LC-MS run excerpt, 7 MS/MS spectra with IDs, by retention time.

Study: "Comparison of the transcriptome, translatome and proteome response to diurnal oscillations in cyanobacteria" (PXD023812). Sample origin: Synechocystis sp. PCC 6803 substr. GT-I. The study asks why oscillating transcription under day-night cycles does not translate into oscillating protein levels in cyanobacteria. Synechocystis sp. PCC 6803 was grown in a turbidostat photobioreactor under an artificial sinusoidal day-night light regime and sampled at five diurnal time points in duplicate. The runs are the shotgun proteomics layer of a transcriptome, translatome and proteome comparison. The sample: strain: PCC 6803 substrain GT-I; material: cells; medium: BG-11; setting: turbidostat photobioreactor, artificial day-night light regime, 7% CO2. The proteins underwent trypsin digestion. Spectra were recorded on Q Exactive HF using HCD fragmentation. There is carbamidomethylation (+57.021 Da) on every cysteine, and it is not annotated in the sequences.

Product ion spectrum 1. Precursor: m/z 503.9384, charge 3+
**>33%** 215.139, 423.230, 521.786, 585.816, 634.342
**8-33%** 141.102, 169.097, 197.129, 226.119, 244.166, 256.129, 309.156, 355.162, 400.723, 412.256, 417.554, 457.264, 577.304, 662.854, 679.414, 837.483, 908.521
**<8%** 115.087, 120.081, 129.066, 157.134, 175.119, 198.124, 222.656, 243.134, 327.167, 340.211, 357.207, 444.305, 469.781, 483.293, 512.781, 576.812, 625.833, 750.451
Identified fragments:
175.119 y1
198.124 internal PQ-CO
215.139 a2
222.656 y3++
226.119 internal PQ
243.134 b2
355.162 internal PQE
357.207 y6++
400.723 y7++
423.230 y11+++
444.305 y3
457.264 y8++
512.781 y9-H2O++
521.786 y9++
576.812 y10-H2O++
577.304 y10-NH3++
585.816 y10++
625.833 y11-NH3++
634.342 y11++
Best match: EIPQELSPGDRLR
How sure: very strong, 99%
Matched intensity: 64%; Species: Synechocystis sp.; Order not fixed by the main ion series: E1-I2, P8-D10, R11-L12

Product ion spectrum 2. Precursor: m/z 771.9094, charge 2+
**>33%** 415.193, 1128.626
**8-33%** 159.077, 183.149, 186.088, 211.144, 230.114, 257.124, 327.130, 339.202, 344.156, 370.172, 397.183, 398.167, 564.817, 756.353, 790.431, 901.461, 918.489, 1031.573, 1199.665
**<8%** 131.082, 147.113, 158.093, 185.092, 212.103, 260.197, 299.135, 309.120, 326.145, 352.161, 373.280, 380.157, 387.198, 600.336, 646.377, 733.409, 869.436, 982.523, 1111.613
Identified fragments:
131.082 a2
147.113 y1
158.093 internal AN-CO
159.077 b2
183.149 internal PI-CO
186.088 internal AN
211.144 internal PI
212.103 b3-H2O
230.114 b3
257.124 internal AAN
260.197 y2
326.145 b4-H2O
327.130 b4-NH3
339.202 internal PIQ
344.156 b4
373.280 y3
387.198 a5
397.183 b5-H2O
398.167 b5-NH3
415.193 b5
564.817 y11++
600.336 y12++
646.377 y6
733.409 y7
790.431 y8
901.461 y9-NH3
918.489 y9
1031.573 y10
1128.626 y11
1199.665 y12
Best match: SAANAPIQGSSADIIK
How sure: very strong, 99%
Matched intensity: 86%; Species: Synechocystis sp.; Order not fixed by the main ion series: S1-A2, S11-D13

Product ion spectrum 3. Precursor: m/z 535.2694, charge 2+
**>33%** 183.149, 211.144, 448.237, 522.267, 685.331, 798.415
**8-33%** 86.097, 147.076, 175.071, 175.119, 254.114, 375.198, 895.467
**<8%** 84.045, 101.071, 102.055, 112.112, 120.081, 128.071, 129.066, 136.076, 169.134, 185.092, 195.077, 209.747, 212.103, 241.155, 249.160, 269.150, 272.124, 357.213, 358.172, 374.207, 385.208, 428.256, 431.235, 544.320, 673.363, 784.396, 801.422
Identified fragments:
84.045 immonium E-H2O
86.097 immonium L/I
102.055 immonium E
120.081 immonium F
136.076 immonium Y
147.076 a2
175.071 b2
175.119 y1
183.149 internal PL-CO
185.092 internal SP
211.144 internal PL
254.114 b3-H2O
272.124 b3
357.213 a4
358.172 y3-NH3
374.207 internal PLY
375.198 y3
385.208 b4
448.237 y7++
522.267 y4
685.331 y5
798.415 y6
895.467 y7
Best match: SSPLYFAER
How sure: very strong, 99%
Matched intensity: 89%; Species: Synechocystis sp.; Order not fixed by the main ion series: A7-E8

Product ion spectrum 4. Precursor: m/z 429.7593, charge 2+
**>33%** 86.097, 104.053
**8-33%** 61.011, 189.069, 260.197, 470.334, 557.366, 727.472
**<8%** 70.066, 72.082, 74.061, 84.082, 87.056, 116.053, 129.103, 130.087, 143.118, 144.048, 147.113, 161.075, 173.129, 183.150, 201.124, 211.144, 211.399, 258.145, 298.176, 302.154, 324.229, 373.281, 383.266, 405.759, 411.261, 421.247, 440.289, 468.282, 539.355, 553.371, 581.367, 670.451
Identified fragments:
70.066 immonium P
84.082 immonium K-NH3
86.097 immonium L/I
104.053 immonium M
129.103 y1-H2O
130.087 y1-NH3
147.113 y1
161.075 a2
173.129 internal IS-CO
183.150 internal PL-CO
189.069 b2
201.124 internal IS
211.144 internal PL
258.145 internal GIS
260.197 y2
298.176 internal ISP
302.154 b3
324.229 internal PLI
373.281 y3
411.261 internal ISPL
421.247 parent-NH3++
470.334 y4
539.355 y5-H2O
557.366 y5
670.451 y6
727.472 y7
Best match: MGISPLIK
How sure: very strong, 99%
Matched intensity: 86%; Species: Synechocystis sp.; Order not fixed by the main ion series: none

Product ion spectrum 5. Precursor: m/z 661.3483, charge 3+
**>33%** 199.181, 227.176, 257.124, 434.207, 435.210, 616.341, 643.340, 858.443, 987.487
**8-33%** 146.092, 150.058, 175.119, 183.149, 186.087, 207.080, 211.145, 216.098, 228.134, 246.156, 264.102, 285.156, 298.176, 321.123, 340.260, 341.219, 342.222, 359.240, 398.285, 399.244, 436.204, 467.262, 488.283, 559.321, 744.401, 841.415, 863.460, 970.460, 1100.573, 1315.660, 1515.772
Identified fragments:
175.119 y1
246.156 y2
257.124 b3
298.176 internal PIS
359.240 y3
467.262 b5
488.283 y4
559.321 y5
616.341 y6
744.401 y7
841.415 y8-NH3
858.443 y8
863.460 y16++
970.460 y9-NH3
987.487 y9
1100.573 y10
1315.660 y12
1515.772 y14
Best match: AGQPISLSQLENQGAELAR
How sure: very strong, 99%
Matched intensity: 41%; Species: Synechocystis sp.; Order not fixed by the main ion series: A1-Q3, P4-I5, S6-L7, S8-Q9

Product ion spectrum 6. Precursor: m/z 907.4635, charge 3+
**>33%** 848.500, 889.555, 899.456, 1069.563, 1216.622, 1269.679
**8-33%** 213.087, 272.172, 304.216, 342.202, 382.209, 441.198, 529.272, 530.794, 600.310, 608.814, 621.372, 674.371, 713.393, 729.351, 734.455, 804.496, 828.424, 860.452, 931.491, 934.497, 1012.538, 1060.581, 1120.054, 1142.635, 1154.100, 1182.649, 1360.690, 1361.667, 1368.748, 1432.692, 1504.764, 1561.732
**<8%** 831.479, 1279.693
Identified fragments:
441.198 internal PDVE
530.794 b10++
608.814 y11++
621.372 b6
674.371 y6
734.455 b7
831.479 b8-NH3
848.500 b8
860.452 y7
931.491 y8
1060.581 b10
1216.622 y11
1360.690 parent++
1432.692 y13
1504.764 b14
1561.732 y14
Best match: LGHVTLLNPDVESEPSTAWAEDLVK
How sure: strong, 90%
Matched intensity: 37%; Species: Synechocystis sp.; Order not fixed by the main ion series: L1-L6, P9-D10, S13-E14, P15-T17, A20-K25

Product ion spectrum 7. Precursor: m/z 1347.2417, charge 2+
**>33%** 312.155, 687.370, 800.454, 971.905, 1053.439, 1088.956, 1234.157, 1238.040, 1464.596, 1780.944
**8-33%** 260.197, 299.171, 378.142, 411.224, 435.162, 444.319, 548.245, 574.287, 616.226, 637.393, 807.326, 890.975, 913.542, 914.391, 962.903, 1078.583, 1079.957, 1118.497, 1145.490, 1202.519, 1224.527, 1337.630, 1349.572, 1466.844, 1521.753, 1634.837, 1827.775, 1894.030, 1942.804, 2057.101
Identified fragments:
260.197 y2
312.155 internal PVD
411.224 internal PVDV
444.319 y4
574.287 internal PVDVY
637.393 b6
687.370 internal PVDVYI
800.454 b7
890.975 y16++
913.542 b8
1078.583 y19++
1234.157 y22++
1466.844 y13
1780.944 y16
1894.030 y17
2057.101 y18
Best match: LIPVDVYIPGCPPRPEAIFDAIIK
How sure: strong, 90%
Matched intensity: 44%; Species: Synechocystis sp.; Order not fixed by the main ion series: P3-D5, P9-C11, P12-D20, A21-I22, I23-K24